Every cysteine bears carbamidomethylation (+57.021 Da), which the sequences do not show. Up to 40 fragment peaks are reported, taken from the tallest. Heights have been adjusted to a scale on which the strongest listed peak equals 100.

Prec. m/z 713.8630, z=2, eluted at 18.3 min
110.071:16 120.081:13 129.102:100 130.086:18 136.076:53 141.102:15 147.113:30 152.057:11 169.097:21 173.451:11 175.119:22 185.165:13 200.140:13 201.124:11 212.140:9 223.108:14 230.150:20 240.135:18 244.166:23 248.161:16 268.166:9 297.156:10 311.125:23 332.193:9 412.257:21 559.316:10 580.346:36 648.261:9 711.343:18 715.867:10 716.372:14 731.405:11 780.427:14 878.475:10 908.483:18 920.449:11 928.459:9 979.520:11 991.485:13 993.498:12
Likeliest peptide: TKGYDKPVNIYE (unlikely, 25%); alternatively KTTQEADIYETK (unlikely, 20%)
Matched peaks (best match): 136.08 (imm(Y)) | 212.14 (b2-H2O) | 230.15 (b2) | 311.13 (y2) | 716.37 (y6-H2O)

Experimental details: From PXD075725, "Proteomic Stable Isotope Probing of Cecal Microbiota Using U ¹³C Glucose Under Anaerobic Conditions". Sample details: organism: mouse cecal microbiota; treatment: 100% U-13C glucose labelling; medium: deoxygenated M9 medium with 0.3 g/L sodium thioglycolate; setting: anaerobic incubation. The enzyme used for digestion was trypsin. Acquisition: HCD on Orbitrap Fusion Lumos.